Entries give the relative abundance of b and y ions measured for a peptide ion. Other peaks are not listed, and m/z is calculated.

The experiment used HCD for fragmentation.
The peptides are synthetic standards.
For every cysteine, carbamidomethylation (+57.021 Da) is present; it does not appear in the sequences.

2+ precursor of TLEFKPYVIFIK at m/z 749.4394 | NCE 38
147.1128 (50) "y1"
215.1390 (100) "b2"
260.1969 (33) "y2"
344.1816 (57) "b3"
407.2653 (32) "y3"
491.2500 (10) "b4"
520.3494 (19) "y4"
619.4178 (5) "y5"
782.4811 (3) "y6"
879.5339 (55) "y7"
978.5295 (24) "b8"
1007.6288 (12) "y8"
1091.6135 (11) "b9"
1154.6973 (5) "y9"
1283.7399 (7) "y10"

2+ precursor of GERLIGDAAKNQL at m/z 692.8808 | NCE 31
187.0713 (8) "b2"
260.1605 (16) "y2"
343.1725 (10) "b3"
371.1981 (7) "b7 2+"
374.2034 (32) "y3"
456.2565 (12) "b4"
502.2984 (26) "y4"
506.2827 (9) "b10 2+"
563.3042 (51) "b11 2+"
569.3406 (37) "b5"
573.3355 (8) "y5"
599.8488 (8) "y11 2+"
626.3621 (10) "b6"
627.3335 (93) "b12 2+"
644.3726 (21) "y6"
741.3890 (78) "b7"
812.4261 (37) "b8"
816.4210 (14) "y8"
883.4632 (100) "b9"
1011.5582 (97) "b10"
1125.6011 (20) "b11"

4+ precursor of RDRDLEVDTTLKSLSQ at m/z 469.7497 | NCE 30
147.0764 (54) "y1"
234.1084 (17) "y2"
272.1353 (14) "b2"
328.6774 (3) "b5 2+"
347.1925 (2) "y3"
367.5159 (1) "b9 3+"
393.1987 (19) "b6 2+"
434.2245 (4) "y4"
442.7329 (14) "b7 2+"
481.5914 (2) "b12 3+"
500.2463 (100) "b8 2+"
510.6021 (19) "b13 3+"
543.2634 (5) "b4"
548.2968 (21) "b14 3+"
550.7702 (36) "b9 2+"
562.3195 (36) "y5"
577.3075 (16) "b15 3+"
601.2940 (45) "b10 2+"
657.8361 (52) "b11 2+"
667.3641 (10) "y12 2+"
675.4036 (15) "y6"
721.8835 (19) "b12 2+"
765.3995 (15) "b13 2+"
776.4512 (2) "y7"

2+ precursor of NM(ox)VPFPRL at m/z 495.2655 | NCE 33
262.0856 (55) "b2"
315.1921 (5) "y5 2+"
361.1540 (5) "b3"
385.2558 (8) "y3"
532.3242 (4) "y4"
629.3770 (100) "y5"
728.4454 (22) "y6"

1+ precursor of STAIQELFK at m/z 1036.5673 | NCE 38
147.1128 (39) "y1"
189.0870 (15) "b2"
260.1241 (100) "b3"
294.1812 (54) "y2"
373.2082 (46) "b4"
407.2653 (28) "y3"
501.2667 (13) "b5"
536.3079 (17) "y4"
630.3093 (20) "b6"

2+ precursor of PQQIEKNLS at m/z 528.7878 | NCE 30
106.0499 (10) "y1"
219.1339 (18) "y2"
226.1186 (100) "b2"
333.1768 (4) "y3"
354.1772 (51) "b3"
362.7030 (4) "b6 2+"
419.7245 (41) "b7 2+"
461.2718 (16) "y4"
467.2613 (35) "b4"
476.2665 (56) "b8 2+"
480.2614 (7) "y8 2+"
590.3144 (19) "y5"
596.3038 (34) "b5"
703.3985 (22) "y6"
724.3988 (30) "b6"
831.4570 (38) "y7"
838.4418 (18) "b7"
951.5258 (2) "b8"
959.5156 (7) "y8"

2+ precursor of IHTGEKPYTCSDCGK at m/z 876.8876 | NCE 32
147.1128 (5) "y1"
204.1343 (13) "y2"
251.1503 (100) "b2"
352.1979 (19) "b3"
364.1649 (35) "y3"
479.1919 (7) "y4"
538.2620 (12) "b5"
566.2239 (12) "y5"
666.3569 (12) "b6"
726.2545 (15) "y6"
751.8162 (16) "y13 2+"
820.3456 (29) "y14 2+"
827.3022 (19) "y7"
1087.4183 (79) "y9"
1215.5133 (13) "y10"
1389.6104 (5) "b12"
1502.6250 (31) "y13"

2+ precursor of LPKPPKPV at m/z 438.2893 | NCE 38
211.1441 (3) "b2"
215.1390 (48) "y2"
269.1734 (5) "y5 2+"
333.2209 (1) "y6 2+"
339.2391 (2) "b3"
343.2340 (4) "y3"
381.7473 (3) "y7 2+"
436.2918 (2) "b4"
440.2867 (8) "y4"
537.3395 (100) "y5"
665.4344 (7) "y6"
762.4872 (4) "y7"

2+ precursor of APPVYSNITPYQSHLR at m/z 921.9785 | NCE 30
169.0972 (27) "b2"
175.1190 (4) "y1"
266.1499 (19) "b3"
365.2183 (17) "b4"
512.2939 (4) "y4"
528.2817 (18) "b5"
615.3137 (5) "b6"
729.3566 (4) "b7"
837.9335 (10) "y14 2+"
842.4407 (17) "b8"
886.4600 (100) "y15 2+"
900.4686 (52) "y7"
943.4883 (6) "b9"
1001.5163 (48) "y8"
1114.6003 (15) "y9"
1228.6433 (16) "y10"
1315.6753 (33) "y11"
1478.7386 (27) "y12"
1577.8070 (8) "y13"
1674.8599 (26) "y14"

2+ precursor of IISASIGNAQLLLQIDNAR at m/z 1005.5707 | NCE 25
175.1190 (15) "y1"
227.1754 (13) "b2"
246.1561 (4) "y2"
314.2074 (5) "b3"
360.1990 (16) "y3"
385.2445 (3) "b4"
472.2766 (28) "b5"
475.2259 (64) "y4"
585.3607 (12) "b6"
588.3100 (50) "y5"
642.3821 (4) "b7"
716.3686 (83) "y6"
756.4250 (8) "b8"
813.4521 (11) "y15 2+"
827.4622 (16) "b9"
829.4526 (76) "y7"
848.9706 (10) "y16 2+"
892.4867 (23) "y17 2+"
942.5367 (68) "y8"
955.5208 (13) "b10"
1055.6207 (44) "y9"
1068.6047 (26) "b11"
1181.6888 (12) "b12"
1183.6793 (48) "y10"
1254.7164 (38) "y11"
1294.7729 (14) "b13"
1368.7594 (26) "y12"
1422.8315 (4) "b14"
1425.7809 (100) "y13"
1535.9155 (4) "b15"
1538.8649 (21) "y14"
1783.9661 (4) "y17"

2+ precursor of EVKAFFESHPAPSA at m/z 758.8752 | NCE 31
177.0870 (4) "y2"
229.1183 (5) "b2"
274.1397 (100) "y3"
345.1768 (8) "y4"
357.2133 (4) "b3"
428.2504 (16) "b4"
442.2296 (29) "y5"
538.2640 (4) "b9 2+"
575.3188 (5) "b5"
579.2885 (4) "y6"
586.7904 (2) "b10 2+"
622.3090 (4) "b11 2+"
644.8196 (9) "y12 2+"
666.3206 (7) "y7"
694.3539 (3) "y13 2+"
722.3872 (3) "b6"
795.3632 (7) "y8"
942.4316 (13) "y9"
1075.5208 (8) "b9"
1089.5000 (21) "y10"
1160.5371 (23) "y11"
1243.6106 (10) "b11"
1288.6321 (4) "y12"

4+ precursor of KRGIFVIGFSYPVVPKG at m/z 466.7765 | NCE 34
204.1343 (19) "y2"
298.6920 (56) "y6 2+"
301.1870 (100) "y3"
351.2265 (5) "b6 2+"
400.2554 (28) "y4"
407.7685 (4) "b7 2+"
436.2793 (7) "b8 2+"
499.3239 (11) "y5"
509.8135 (7) "b9 2+"
553.3295 (13) "b10 2+"
596.3766 (29) "y6"
602.3773 (4) "b5"
634.8611 (3) "b11 2+"
701.4457 (12) "b6"
705.3950 (2) "y13 2+"
759.4399 (4) "y7"
814.5298 (7) "b7"
871.5512 (7) "b8"
1105.6517 (2) "b10"